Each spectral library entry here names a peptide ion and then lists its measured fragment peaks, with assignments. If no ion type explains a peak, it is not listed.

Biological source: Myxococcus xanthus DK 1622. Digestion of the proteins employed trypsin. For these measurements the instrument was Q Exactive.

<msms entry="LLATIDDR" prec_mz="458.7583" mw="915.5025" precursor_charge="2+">
<productMz>803.4250 690.3414 672.3281 619.3050 405.1721 388.1459 336.6694 298.2121 290.1456 227.1754 215.1390 199.1805 197.1286 187.1445 185.1286 175.1190 173.0921 158.0925 157.1331 145.0971 112.0873 88.0399 86.0971 74.0608</productMz>
<relInt>5 32 4 7 3 1 2 2 20 17 17 42 9 1 2 22 3 2 2 2 2 1 100 3</relInt>
<annotation>"y7" "y6" "y6-H2O" "y5" "y3" "y3-NH3" "y6-H2O++" "b3" "y2" "b2" "TI internal" "a2" "TI-H2O internal" "TI-CO internal" "LA internal" "y1" "AT internal" "y1-NH3" "LA-CO internal" "AT-CO internal" "Imm-R-NH3" "Imm-D" "Imm-L/I" "Imm-T"</annotation>
</msms>
Reliability: confident

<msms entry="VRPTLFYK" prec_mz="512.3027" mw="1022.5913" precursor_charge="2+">
<productMz>877.4911 849.4969 768.4304 714.4293 686.4351 570.3304 567.3611 539.3655 459.2606 457.2436 454.2768 384.7186 357.7191 312.1910 310.1758 294.1808 293.1492 292.1655 284.1855 256.1763 239.1500 147.1128 136.0757 130.0863 129.1024 120.0810 101.1077 86.0971 84.0815 72.0816</productMz>
<relInt>21 25 9 67 30 1 36 11 3 6 5 2 3 3 39 3 1 8 1 14 29 67 100 47 55 57 3 8 43 9</relInt>
<annotation>"b7" "a7" "y6" "b6" "a6" "y4" "b5" "a5" "PTLF internal" "y3" "b4" "y6++" "b6++" "PTL internal" "y2" "PTL-H2O internal" "y2-NH3" "y2-H2O" "b5++" "b2" "b2-NH3" "y1" "Imm-Y" "y1-NH3" "y1-H2O" "Imm-F" "Imm-K" "Imm-L/I" "Imm-K-NH3" "Imm-V"</annotation>
</msms>
Reliability: confident

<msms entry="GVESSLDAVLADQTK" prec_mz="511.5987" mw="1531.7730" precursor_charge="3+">
<productMz>960.4949 774.4354 759.3566 688.3093 675.3660 657.3585 562.2829 491.2446 376.2170 359.1916 358.2089 316.1494 300.1554 286.1419 248.1609 244.0929 229.1174 213.1602 201.1231 187.0712 185.1644 185.1284 173.1285 171.1131 157.1333 157.0972 147.1131 143.1179 130.0864 129.1024</productMz>
<relInt>5 10 6 7 51 7 54 25 8 9 7 7 9 6 13 7 4 8 12 8 11 9 13 10 13 26 10 8 6 100</relInt>
<annotation>"y9" "y7" "b8" "b7" "y6" "y6-H2O" "y5" "y4" "y3" "y3-NH3" "y3-H2O" "VES internal" "LDA internal" "b3" "y2" "DQ internal" "VE internal" "VL internal" "SL internal" "DA internal" "VL-CO internal" "LA internal" "SL-CO internal" "AV internal" "LA-CO internal" "b2" "y1" "AV-CO internal" "y1-NH3" "a2"</annotation>
</msms>
Reliability: confident